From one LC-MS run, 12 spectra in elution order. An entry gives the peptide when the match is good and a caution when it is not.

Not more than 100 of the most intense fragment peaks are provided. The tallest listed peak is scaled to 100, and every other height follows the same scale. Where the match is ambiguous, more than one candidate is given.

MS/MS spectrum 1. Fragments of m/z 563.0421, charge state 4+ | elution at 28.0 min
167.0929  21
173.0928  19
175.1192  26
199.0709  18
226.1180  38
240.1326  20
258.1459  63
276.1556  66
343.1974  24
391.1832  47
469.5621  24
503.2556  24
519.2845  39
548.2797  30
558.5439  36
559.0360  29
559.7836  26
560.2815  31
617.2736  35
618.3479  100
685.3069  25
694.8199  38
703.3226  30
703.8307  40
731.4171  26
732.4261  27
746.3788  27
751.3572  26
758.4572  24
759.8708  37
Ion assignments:
y2 +EK: 276.1556
y3 +D: 391.1832
y4 +K: 519.2845
y5 +V: 618.3479
b2 +AT: 173.0928
b11++: 617.2736
b13++ +AT: 703.3226
b14++ +L: 759.8708
y2-H2O: 258.1459
b5-H2O: 560.2815
b14-NH3++: 751.3572
prec-H2O++++: 558.5439
int. VKD: 343.1974
b13++ M+1: 703.8307
Candidates, best first:
1. ATNKYGTDH[Carbamidomethyl]TSATLIVKDEK, very low
2. [Carbamidomethyl]-ATNKYGTDHTSATLIVKDEK, very low
The doubt is over which residue is modified.

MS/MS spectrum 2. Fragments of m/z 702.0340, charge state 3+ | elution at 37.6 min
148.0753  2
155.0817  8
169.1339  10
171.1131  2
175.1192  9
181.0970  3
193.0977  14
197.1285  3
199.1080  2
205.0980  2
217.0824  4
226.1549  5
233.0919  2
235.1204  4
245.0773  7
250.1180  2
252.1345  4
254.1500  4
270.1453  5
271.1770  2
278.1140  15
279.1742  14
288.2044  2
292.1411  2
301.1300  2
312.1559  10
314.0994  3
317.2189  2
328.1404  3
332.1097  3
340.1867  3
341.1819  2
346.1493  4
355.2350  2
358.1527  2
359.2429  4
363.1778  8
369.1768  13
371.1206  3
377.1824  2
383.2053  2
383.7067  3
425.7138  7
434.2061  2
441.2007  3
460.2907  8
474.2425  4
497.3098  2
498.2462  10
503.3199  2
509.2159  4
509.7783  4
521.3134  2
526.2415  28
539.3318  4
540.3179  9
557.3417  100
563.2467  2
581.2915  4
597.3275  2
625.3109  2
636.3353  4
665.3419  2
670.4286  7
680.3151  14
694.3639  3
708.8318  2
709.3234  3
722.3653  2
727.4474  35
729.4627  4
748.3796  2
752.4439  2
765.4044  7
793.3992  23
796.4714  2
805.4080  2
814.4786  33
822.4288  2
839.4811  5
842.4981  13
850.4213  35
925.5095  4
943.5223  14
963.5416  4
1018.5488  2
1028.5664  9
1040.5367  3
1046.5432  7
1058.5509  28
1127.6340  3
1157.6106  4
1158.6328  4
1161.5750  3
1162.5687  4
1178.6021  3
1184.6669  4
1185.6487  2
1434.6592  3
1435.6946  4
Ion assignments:
y1 +R: 175.1192
y2 +I: 288.2044
y3 +A: 359.2429
y4 +T: 460.2907
y5 +P: 557.3417
y5++: 279.1742
y6 +I: 670.4286
y7 +G: 727.4474
y8 +S: 814.4786
y9 +E: 943.5223
y10 +D: 1058.5509
y11 +V: 1157.6106
b3 +[Carbamidomethyl]-APH: 363.1778
b4 +Y: 526.2415
b6 +PG: 680.3151
b7 +I: 793.3992
b8 +G: 850.4213
b8++: 425.7138
b9++ +P: 474.2425
b10 +V: 1046.5432
b11 +D: 1161.5750
b11++: 581.2915
b14 +ESG: 1434.6592
y2-NH3: 271.1770
y5-H2O: 539.3318
y5-NH3: 540.3179
y8-H2O: 796.4714
y9-H2O: 925.5095
y10-H2O: 1040.5367
b14-H2O++: 708.8318
a4: 498.2462
a7: 765.4044
a8: 822.4288
a10: 1018.5488
int. PG: 155.0817
int. PV-CO: 169.1339
int. GI: 171.1131
int. PT-H2O: 181.0970
int. PV: 197.1285
int. PT: 199.1080
int. ES: 217.0824
int. PH: 235.1204
int. DE: 245.0773
int. PTA-H2O: 252.1345
int. GPV: 254.1500
int. PTA: 270.1453
int. HY: 301.1300
int. PVD: 312.1559
int. DES-H2O: 314.0994
int. DES: 332.1097
int. GPVD: 369.1768
int. PVDE: 441.2007
int. PHYPGI: 665.3419
b11 M+1: 1162.5687
Candidates, best first:
1. [Carbamidomethyl]-APHYPGIGPVDESGIPTAIR, moderate
2. APH[Carbamidomethyl]YPGIGPVDESGIPTAIR, very low
The doubt is over which residue is modified.

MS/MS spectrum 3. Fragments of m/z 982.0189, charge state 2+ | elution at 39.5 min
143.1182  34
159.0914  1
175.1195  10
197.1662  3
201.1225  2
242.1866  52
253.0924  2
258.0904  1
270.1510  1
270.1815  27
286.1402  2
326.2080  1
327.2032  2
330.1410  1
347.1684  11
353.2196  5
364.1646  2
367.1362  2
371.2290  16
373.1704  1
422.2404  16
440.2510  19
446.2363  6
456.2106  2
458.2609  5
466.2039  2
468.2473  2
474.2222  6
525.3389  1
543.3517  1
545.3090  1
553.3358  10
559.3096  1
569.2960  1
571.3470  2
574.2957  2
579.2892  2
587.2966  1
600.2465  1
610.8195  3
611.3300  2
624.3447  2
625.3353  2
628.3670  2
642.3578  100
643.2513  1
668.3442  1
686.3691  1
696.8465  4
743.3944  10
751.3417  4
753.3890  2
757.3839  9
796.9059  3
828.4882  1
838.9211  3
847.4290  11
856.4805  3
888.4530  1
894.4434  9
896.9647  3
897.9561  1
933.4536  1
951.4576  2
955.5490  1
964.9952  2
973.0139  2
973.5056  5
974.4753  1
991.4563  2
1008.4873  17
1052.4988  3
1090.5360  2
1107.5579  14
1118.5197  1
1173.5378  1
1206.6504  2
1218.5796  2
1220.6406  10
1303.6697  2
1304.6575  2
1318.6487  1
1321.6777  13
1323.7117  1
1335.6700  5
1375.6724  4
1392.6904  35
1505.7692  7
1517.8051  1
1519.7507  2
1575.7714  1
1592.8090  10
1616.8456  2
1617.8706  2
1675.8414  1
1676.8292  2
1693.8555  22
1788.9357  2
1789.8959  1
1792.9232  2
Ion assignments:
y1 +R: 175.1195
y3 +GD: 347.1684
y4 +V: 446.2363
y5 +V: 545.3090
y6 +P: 642.3578
y7 +D: 757.3839
y8 +H: 894.4434
y9 +N: 1008.4873
y10 +V: 1107.5579
y11 +I: 1220.6406
y11++: 610.8195
y12 +D: 1335.6700
y12++: 668.3442
y13 +G: 1392.6904
y13++: 696.8465
y14 +I: 1505.7692
y14++: 753.3890
y15 +S: 1592.8090
y15++: 796.9059
y16 +T: 1693.8555
y16++: 847.4290
y17 +V: 1792.9232
y17++: 896.9647
b2 +[Carbamidomethyl]-LV: 270.1815
b3 +T: 371.2290
b4 +S: 458.2609
b5 +I: 571.3470
b6 +G: 628.3670
b7 +D: 743.3944
b8 +I: 856.4805
b9 +V: 955.5490
b11 +NH: 1206.6504
b12 +D: 1321.6777
b14 +PV: 1517.8051
y3-NH3: 330.1410
y6-H2O: 624.3447
y6-NH3: 625.3353
y9-NH3: 991.4563
y10-NH3: 1090.5360
y12-NH3: 1318.6487
y13-NH3: 1375.6724
y15-NH3: 1575.7714
y16-H2O: 1675.8414
y16-NH3: 1676.8292
y16-NH3++: 838.9211
y17-NH3++: 888.4530
b3-H2O: 353.2196
b4-H2O: 440.2510
b5-H2O: 553.3358
b12-H2O: 1303.6697
b12-NH3: 1304.6575
a1: 143.1182
a2: 242.1866
a5: 543.3517
a8: 828.4882
prec-H2O++: 973.0139
prec-NH3++: 973.5056
int. VT: 201.1225
int. HD: 253.0924
int. IGD: 286.1402
int. IVN: 327.2032
int. NHD: 367.1362
int. SIGD: 373.1704
int. VNHD: 466.2039
int. PVVGD: 468.2473
Candidates, best first:
1. [Carbamidomethyl]-LVTSIGDIVNHDPVVGDR, low

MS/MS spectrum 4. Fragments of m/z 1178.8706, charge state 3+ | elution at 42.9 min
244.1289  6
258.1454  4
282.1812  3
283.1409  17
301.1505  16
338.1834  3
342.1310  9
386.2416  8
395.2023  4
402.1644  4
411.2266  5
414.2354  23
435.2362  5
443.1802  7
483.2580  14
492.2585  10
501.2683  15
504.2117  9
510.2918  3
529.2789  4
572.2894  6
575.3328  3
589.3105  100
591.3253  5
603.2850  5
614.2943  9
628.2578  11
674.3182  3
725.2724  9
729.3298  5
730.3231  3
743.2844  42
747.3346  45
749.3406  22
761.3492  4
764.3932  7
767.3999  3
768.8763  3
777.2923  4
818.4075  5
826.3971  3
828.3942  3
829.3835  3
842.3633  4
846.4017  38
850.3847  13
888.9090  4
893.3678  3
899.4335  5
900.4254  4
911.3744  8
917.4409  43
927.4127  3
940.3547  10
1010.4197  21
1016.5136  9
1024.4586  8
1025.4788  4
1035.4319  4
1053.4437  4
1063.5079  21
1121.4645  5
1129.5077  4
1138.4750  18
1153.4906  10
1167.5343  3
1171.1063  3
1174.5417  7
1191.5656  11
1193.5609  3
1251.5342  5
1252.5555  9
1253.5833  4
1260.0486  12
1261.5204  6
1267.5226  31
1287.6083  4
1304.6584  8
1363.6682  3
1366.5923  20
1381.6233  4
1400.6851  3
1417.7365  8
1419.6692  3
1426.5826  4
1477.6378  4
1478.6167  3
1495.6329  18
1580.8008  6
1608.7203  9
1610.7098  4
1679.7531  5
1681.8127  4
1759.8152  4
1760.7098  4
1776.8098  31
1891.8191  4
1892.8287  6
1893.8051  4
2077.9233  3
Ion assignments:
y2 +YR: 338.1834
y3 +G: 395.2023
y4 +P: 492.2585
y5 +P: 589.3105
y6 +C[Carbamidomethyl]: 749.3406
y7 +T: 850.3847
y8 +C[Carbamidomethyl]: 1010.4197
y9 +Q: 1138.4750
y10 +E: 1267.5226
y11 +V: 1366.5923
y12 +E: 1495.6329
y13 +L: 1608.7203
y14 +A: 1679.7531
y15 +P: 1776.8098
y15++: 888.9090
y16 +D: 1891.8191
y22++: 1260.0486
b2 +[Carbamidomethyl]-VS: 244.1289
b3 +G: 301.1505
b4 +I: 414.2354
b5 +S: 501.2683
b7 +MD: 747.3346
b8 +V: 846.4017
b9 +A: 917.4409
b10 +V: 1016.5136
y5-NH3: 572.2894
y9-NH3: 1121.4645
y12-H2O: 1477.6378
y12-NH3: 1478.6167
y22-NH3++: 1251.5342
b3-H2O: 283.1409
b5-H2O: 483.2580
b6-H2O: 614.2943
b7-H2O: 729.3298
b8-H2O: 828.3942
b9-H2O: 899.4335
a4: 386.2416
a8: 818.4075
int. SGI: 258.1454
int. PAL: 282.1812
int. PED: 342.1310
int. DTGQ: 402.1644
int. PALE: 411.2266
int. PEDT: 443.1802
int. PALEV: 510.2918
int. PEDTGQ: 628.2578
y16 M+1: 1892.8287
Candidates, best first:
1. [Carbamidomethyl]-VSGISMDVAVPEDTGQDPALEVEQC[Carbamidomethyl]TC[Carbamidomethyl]PPGYR, moderate

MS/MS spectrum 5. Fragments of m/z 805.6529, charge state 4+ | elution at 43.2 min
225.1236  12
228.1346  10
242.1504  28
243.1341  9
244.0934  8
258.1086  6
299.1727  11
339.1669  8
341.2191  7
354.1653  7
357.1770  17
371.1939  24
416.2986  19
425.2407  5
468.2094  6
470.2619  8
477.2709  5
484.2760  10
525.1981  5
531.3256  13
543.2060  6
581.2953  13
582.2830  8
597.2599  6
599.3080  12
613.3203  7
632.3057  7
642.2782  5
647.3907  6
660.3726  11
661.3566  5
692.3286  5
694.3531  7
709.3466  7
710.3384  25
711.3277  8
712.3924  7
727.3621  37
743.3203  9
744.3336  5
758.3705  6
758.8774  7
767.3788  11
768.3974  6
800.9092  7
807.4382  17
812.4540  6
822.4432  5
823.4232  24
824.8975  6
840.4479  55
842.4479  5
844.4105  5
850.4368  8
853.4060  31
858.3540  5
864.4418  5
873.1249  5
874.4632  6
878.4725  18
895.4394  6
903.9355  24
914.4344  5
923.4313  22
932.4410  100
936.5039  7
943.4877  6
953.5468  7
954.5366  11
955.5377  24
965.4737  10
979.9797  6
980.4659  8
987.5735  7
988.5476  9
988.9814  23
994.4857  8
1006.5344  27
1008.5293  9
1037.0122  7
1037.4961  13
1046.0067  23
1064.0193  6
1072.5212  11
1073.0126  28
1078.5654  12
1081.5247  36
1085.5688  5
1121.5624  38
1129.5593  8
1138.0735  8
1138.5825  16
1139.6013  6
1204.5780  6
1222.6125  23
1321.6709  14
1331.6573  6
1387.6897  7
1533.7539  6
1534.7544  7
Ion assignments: nothing assigned
Candidates, best first: no reliable match

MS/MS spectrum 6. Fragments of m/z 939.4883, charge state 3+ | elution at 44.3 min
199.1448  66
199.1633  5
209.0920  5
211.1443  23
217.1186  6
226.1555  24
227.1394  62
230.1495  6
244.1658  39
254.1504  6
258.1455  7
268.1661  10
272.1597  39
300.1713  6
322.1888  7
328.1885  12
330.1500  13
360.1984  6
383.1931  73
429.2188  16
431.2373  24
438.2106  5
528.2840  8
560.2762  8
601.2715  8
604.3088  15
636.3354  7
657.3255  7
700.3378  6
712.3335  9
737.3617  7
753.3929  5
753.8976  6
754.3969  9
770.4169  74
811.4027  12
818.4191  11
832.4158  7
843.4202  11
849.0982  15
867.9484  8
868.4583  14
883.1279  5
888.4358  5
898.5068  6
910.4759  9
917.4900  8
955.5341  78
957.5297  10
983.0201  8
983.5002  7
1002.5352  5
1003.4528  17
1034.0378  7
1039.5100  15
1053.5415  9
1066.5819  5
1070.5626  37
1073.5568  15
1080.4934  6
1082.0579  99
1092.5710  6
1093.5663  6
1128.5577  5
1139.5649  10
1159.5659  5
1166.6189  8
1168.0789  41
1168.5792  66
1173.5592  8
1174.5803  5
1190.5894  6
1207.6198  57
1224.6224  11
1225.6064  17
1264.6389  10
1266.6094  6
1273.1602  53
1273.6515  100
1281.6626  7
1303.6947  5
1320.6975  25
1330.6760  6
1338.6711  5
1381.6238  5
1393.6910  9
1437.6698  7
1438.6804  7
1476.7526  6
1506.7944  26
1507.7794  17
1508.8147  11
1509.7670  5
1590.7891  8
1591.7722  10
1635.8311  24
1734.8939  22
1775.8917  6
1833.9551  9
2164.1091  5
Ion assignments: nothing assigned
Candidates, best first: not identified

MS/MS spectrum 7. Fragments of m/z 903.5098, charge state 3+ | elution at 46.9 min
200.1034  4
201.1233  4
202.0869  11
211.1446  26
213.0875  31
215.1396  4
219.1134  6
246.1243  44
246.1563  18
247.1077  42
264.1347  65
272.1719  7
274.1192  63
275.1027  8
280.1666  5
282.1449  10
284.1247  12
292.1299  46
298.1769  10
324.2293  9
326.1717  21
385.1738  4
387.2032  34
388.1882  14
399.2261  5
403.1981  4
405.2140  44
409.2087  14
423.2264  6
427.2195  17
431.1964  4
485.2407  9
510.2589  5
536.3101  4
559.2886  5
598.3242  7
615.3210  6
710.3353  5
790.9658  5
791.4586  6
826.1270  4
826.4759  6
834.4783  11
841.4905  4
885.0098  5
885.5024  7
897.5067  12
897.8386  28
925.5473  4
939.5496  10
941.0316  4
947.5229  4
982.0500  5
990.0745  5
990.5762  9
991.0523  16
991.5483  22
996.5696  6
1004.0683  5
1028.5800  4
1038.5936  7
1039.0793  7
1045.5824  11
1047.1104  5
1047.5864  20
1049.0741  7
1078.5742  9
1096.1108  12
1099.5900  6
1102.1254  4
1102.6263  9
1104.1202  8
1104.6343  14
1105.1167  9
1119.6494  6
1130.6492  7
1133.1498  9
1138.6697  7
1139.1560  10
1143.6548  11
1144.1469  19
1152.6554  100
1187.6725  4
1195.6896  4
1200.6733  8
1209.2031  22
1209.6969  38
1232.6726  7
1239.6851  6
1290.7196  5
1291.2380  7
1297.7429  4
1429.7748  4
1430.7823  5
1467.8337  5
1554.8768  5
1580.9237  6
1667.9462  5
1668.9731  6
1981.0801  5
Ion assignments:
y2 +AR: 246.1563
y10++: 559.2886
y18: 1981.0801
y18++: 991.0523
y19++ +I: 1047.5864
y20++ +L: 1104.1202
y21++ +P: 1152.6554
y22++ +L: 1209.2031
y23++ +Y: 1290.7196
b2 +QY: 292.1299
b3 +L: 405.2140
y19-NH3++: 1039.0793
y21-H2O++: 1143.6548
y21-NH3++: 1144.1469
y22-NH3++: 1200.6733
b2-H2O: 274.1192
b2-NH3: 275.1027
b3-H2O: 387.2032
b3-NH3: 388.1882
b4-NH3: 485.2407
b5-NH3: 598.3242
a2: 264.1347
prec-H2O+++: 897.5067
prec-NH3+++: 897.8386
int. IS: 201.1233
int. LP: 211.1446
int. PD: 213.0875
int. IT: 215.1396
int. ISP-H2O: 280.1666
int. PAD: 284.1247
int. ISP: 298.1769
int. LPL: 324.2293
int. LPD: 326.1717
int. TPAD: 385.1738
int. PLPD: 423.2264
int. PDIT: 427.2195
int. PADF: 431.1964
int. PLPDI: 536.3101
y18++ M+1: 991.5483
y22++ M+1: 1209.6969
Candidates, best first:
1. QYLPLIKISPLPDITPADFKTQ[Ammonia-loss]AR, very low

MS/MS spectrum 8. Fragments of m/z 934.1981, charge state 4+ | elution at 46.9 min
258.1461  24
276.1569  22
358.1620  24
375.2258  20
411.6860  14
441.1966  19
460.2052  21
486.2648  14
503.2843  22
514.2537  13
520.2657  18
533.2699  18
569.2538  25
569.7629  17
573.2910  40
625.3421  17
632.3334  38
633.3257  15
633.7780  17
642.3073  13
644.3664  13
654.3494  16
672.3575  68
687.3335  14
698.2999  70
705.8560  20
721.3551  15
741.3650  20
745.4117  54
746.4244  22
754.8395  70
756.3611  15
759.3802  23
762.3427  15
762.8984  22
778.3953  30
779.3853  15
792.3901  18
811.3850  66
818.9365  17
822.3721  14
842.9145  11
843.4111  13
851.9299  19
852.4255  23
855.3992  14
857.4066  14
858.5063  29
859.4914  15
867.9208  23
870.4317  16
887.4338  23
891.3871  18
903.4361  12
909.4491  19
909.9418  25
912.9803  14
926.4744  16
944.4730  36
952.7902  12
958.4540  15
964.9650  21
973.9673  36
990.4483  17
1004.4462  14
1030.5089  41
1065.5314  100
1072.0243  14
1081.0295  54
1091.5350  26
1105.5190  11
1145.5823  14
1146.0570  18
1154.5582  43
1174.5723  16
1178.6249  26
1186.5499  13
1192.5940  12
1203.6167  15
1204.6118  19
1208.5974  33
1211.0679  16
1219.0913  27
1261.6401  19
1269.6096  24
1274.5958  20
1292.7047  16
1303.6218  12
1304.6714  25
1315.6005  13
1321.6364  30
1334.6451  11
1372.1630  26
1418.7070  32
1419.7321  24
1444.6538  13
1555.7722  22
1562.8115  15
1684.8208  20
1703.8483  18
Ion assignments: nothing assigned
Candidates, best first: unknown

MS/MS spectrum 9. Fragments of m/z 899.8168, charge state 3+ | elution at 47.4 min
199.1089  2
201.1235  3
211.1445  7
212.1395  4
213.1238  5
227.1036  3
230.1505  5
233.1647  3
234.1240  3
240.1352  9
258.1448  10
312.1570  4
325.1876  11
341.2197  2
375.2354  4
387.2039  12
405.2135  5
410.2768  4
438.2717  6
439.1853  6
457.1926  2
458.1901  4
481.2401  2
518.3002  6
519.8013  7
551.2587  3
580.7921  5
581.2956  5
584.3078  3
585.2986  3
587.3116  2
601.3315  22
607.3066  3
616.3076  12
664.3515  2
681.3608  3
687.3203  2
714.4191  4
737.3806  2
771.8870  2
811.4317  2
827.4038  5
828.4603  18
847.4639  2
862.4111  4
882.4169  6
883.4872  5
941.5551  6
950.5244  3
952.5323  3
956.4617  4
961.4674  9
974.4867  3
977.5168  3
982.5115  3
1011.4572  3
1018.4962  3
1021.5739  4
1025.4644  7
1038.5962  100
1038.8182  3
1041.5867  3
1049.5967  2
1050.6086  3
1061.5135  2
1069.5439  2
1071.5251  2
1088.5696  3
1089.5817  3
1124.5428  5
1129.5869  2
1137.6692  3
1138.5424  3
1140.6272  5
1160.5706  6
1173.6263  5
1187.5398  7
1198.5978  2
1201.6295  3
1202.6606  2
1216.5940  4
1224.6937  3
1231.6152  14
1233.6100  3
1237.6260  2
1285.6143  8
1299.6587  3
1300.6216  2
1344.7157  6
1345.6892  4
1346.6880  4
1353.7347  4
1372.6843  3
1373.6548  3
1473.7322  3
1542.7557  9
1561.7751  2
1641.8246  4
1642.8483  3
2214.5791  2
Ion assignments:
y3 +SLR: 375.2354
y5 +PE: 601.3315
y6 +L: 714.4191
y7 +N: 828.4603
y8 +L: 941.5551
y9 +P: 1038.5962
y9++: 519.8013
y10 +V: 1137.6692
y11 +S: 1224.6937
y12 +E: 1353.7347
b2 +[Carbamidomethyl]-LS: 258.1448
b3 +F: 405.2135
b4 +L: 518.3002
b5 +Y: 681.3608
b9: 1160.5706
b9++: 580.7921
b10 +A: 1231.6152
b10++: 616.3076
b11 +L: 1344.7157
b12 +E: 1473.7322
b12++: 737.3806
y5-NH3: 584.3078
y7-NH3: 811.4317
y9-NH3: 1021.5739
b2-H2O: 240.1352
b3-H2O: 387.2039
b10-H2O++: 607.3066
b13-H2O: 1542.7557
b13-H2O++: 771.8870
b14-H2O: 1641.8246
b19-H2O++: 1088.5696
a2: 230.1505
int. PE-CO: 199.1089
int. SL: 201.1235
int. PL: 211.1445
int. PE: 227.1036
int. PLN: 325.1876
int. LNL: 341.2197
int. PLNL: 438.2717
b9++ M+1: 581.2956
Candidates, best first:
1. [Carbamidomethyl]-LSFLYLDHNALESVPLNLPESLR, moderate

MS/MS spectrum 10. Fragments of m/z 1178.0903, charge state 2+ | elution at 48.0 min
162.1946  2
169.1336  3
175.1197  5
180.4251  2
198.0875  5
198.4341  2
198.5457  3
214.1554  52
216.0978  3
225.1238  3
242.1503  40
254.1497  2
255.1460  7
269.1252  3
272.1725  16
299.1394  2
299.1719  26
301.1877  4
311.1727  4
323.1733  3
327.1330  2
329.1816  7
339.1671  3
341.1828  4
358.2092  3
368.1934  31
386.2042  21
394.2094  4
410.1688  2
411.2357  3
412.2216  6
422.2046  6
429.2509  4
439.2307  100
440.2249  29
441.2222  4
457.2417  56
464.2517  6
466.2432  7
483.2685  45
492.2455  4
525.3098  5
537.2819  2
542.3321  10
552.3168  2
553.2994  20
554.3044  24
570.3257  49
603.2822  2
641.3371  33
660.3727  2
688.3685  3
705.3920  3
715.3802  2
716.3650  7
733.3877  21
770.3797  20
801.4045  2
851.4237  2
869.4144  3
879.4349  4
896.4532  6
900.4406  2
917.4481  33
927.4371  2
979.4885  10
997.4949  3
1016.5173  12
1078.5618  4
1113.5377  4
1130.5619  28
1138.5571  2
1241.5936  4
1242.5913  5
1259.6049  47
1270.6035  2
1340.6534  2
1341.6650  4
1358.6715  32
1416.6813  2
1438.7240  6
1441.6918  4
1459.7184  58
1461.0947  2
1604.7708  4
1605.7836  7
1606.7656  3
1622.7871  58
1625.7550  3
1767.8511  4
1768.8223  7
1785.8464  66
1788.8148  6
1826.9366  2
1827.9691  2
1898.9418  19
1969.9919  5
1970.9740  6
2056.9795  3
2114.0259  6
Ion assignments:
y1 +R: 175.1197
y2 +P: 272.1725
y4 +PN: 483.2685
y5 +A: 554.3044
y6 +S: 641.3371
y7 +E: 770.3797
y8 +F: 917.4481
y9 +V: 1016.5173
y10 +N: 1130.5619
y11 +E: 1259.6049
y12 +V: 1358.6715
y13 +T: 1459.7184
y14 +Y: 1622.7871
y15 +Y: 1785.8464
y16 +I: 1898.9418
y19 +GSA: 2114.0259
b2 +[Carbamidomethyl]-AL: 242.1503
b3 +G: 299.1719
b4 +S: 386.2042
b5 +A: 457.2417
b6 +I: 570.3257
b7 +Y: 733.3877
b8 +Y: 896.4532
b9 +T: 997.4949
b13: 1438.7240
y2-NH3: 255.1460
y4-NH3: 466.2432
y5-NH3: 537.2819
y10-NH3: 1113.5377
y11-H2O: 1241.5936
y12-H2O: 1340.6534
y14-H2O: 1604.7708
y15-H2O: 1767.8511
y15-NH3: 1768.8223
b4-H2O: 368.1934
b5-H2O: 439.2307
b6-H2O: 552.3168
b7-H2O: 715.3802
b9-H2O: 979.4885
b10-H2O: 1078.5618
a2: 214.1554
a4: 358.2092
a6: 542.3321
a7: 705.3920
int. GSA-H2O: 198.0875
int. GSA: 216.0978
int. YY-CO: 299.1394
int. YY: 327.1330
int. LGSA: 329.1816
y11-H2O M+1: 1242.5913
y14-H2O M+1: 1605.7836
Candidates, best first:
1. [Carbamidomethyl]-ALGSAIYYTVENVFESAPNPR, low

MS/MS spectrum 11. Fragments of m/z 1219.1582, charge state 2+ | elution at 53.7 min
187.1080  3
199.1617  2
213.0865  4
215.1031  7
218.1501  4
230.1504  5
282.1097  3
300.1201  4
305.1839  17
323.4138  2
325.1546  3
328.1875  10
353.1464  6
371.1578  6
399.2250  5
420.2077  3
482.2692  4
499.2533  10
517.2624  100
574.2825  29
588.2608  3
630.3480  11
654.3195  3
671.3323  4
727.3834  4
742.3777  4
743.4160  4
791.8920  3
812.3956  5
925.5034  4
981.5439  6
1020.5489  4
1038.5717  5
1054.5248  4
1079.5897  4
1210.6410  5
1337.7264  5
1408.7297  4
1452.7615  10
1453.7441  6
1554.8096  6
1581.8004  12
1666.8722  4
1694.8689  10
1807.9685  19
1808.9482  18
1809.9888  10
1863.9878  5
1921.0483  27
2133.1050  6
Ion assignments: nothing assigned
Candidates, best first: no reliable match

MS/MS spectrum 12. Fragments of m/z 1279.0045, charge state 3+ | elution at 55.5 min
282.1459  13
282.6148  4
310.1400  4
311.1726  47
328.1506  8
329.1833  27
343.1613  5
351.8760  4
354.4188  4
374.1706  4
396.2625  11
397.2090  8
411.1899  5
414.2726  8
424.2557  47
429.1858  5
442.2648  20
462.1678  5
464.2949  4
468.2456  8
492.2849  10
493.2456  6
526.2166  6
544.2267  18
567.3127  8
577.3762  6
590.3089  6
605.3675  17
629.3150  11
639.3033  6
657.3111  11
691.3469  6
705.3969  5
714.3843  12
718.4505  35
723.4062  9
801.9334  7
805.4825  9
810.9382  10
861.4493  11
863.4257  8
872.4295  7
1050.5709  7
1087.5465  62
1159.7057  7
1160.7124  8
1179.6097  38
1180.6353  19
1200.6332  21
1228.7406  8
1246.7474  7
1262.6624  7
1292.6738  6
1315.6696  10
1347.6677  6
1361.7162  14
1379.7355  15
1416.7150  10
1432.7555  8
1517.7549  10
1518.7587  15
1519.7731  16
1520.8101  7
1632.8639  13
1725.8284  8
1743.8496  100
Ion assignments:
y3 +SYK: 397.2090
y4 +A: 468.2456
y5 +V: 567.3127
y6 +F: 714.3843
y7 +F: 861.4493
y9 +PE: 1087.5465
y10 +L: 1200.6332
y11 +D: 1315.6696
y12 +T: 1416.7150
y13 +T: 1517.7549
y15 +PE: 1743.8496
y15++: 872.4295
b3 +[Carbamidomethyl]-LGT: 329.1833
b4 +L: 442.2648
b7 +PPS: 723.4062
b11: 1159.7057
b12 +S: 1246.7474
y15-H2O: 1725.8284
y15-H2O++: 863.4257
b3-H2O: 311.1726
b4-H2O: 424.2557
b7-H2O: 705.3969
b12-H2O: 1228.7406
a4: 414.2726
int. PPS: 282.1459
int. PET-H2O: 310.1400
int. PET: 328.1506
int. NEV: 343.1613
int. PEF: 374.1706
int. SMNE: 462.1678
int. PPSPL: 492.2849
int. PETTD: 544.2267
int. PPSPLL: 605.3675
int. PETTDL: 657.3111
int. PEFFVA: 691.3469
b11 M+1: 1160.7124
y13 M+1: 1518.7587
y13 M+2: 1519.7731
Candidates, best first:
1. [Carbamidomethyl]-LGTLPPSPLLLSMNEVTASLPETTDLPEFFVASYK, very low

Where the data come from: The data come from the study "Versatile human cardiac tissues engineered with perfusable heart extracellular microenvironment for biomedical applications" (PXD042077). Organism(s): Sus scrofa domesticus. The sample: material: decellularized heart extracellular matrix hydrogel. The peptides come from proteins digested with trypsin. Instrument = Q Exactive HF; fragmentation = HCD.